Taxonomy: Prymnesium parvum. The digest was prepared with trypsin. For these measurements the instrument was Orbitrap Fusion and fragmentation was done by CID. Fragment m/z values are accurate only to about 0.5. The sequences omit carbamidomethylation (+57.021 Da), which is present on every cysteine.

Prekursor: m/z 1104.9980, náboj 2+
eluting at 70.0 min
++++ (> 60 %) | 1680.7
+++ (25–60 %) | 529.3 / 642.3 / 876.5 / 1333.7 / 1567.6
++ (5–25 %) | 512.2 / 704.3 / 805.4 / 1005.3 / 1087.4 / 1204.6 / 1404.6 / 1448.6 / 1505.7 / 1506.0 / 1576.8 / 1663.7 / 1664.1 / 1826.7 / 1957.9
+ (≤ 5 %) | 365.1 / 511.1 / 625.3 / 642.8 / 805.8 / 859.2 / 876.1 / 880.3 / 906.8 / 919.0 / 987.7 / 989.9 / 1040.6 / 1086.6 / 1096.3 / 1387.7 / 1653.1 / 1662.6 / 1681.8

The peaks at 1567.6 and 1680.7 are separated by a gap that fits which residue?
The spacing of 113.1 matches leucine or isoleucine (L/I), whose residue mass is 113.1.

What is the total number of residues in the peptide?
20 amino acid residues.

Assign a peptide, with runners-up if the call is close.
{"HNMYSAGDETNLAYLPNNGK": "99%"}

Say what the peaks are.
529.3 -> y5+, 642.3 -> y6+, 805.4 -> y7+, 876.5 -> y8+, 1204.6 -> y11+, 1448.6 -> y13+, 1505.7 -> y14+, 1576.8 -> y15+, 1664.1 -> y16+, 1826.7 -> y17+, 1957.9 -> y18+, 704.3 -> b6+, 1005.3 -> b9+, 1404.6 -> b13+, 1567.6 -> b14+, 1680.7 -> b15+, 511.1 -> y5-H2O+, 512.2 -> y5-NH3+, 625.3 -> y6-NH3+, 1086.6 -> y10-NH3+, 365.1 -> b3-H2O+, 859.2 -> b8-NH3+, 1387.7 -> b13-NH3+, 1662.6 -> b15-H2O+, 1333.7 -> y12+ or b12+, 1681.8 -> b15+ isotope

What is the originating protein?
Carboxylic ester hydrolase (AB1Y20_017621, A0AB34JN88), residues 152 to 171.

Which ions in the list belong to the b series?
b6, b9, b13, b14 and b15.